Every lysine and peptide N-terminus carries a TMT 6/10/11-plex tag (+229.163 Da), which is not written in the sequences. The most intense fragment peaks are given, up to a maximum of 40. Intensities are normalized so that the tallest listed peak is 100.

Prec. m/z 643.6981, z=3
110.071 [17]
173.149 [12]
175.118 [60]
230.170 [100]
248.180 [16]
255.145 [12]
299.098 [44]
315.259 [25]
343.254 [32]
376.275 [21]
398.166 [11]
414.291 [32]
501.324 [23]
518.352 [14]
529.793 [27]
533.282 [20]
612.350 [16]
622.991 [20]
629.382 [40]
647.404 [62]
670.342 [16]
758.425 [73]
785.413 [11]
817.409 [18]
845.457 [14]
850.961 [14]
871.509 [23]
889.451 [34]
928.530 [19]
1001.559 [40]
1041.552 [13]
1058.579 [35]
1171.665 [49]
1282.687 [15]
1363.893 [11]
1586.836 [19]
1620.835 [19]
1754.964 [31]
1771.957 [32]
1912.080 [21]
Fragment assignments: y1 = 175.118, whole tag = 230.170, a1 = 315.259, b1 = 343.254, b2 = 414.291, b3 = 501.324, y8(2+) = 529.793, b4-NH3 = 612.350, b4 = 629.382, y3 = 647.404, b5 = 758.425, y13-NH3(2+) = 785.413, b6 = 871.509, b7 = 928.530, y7 = 1001.559, y8-NH3 = 1041.552, y8 = 1058.579, y9 = 1171.665, b11 = 1282.687, y13 = 1586.836, b13 = 1754.964
Peptide call: LASQELGPAADKDR
Confidence: high
Molecular formula: C77[13C]8H143N21[15N]2O27 | Theoretical neutral mass: 1928.0733 Da | Explained intensity: 67% | Bonds covered: 9 of 13 | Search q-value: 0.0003 | Taxon: Canis lupus | Precursor neutral mass: 1928.072 Da

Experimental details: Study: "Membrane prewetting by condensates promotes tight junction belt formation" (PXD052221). The sample originates from Canis lupus familiaris. Sample details: strain: MDCK-II. Digestion protease: trypsin. Which instrument? Orbitrap Fusion Lumos.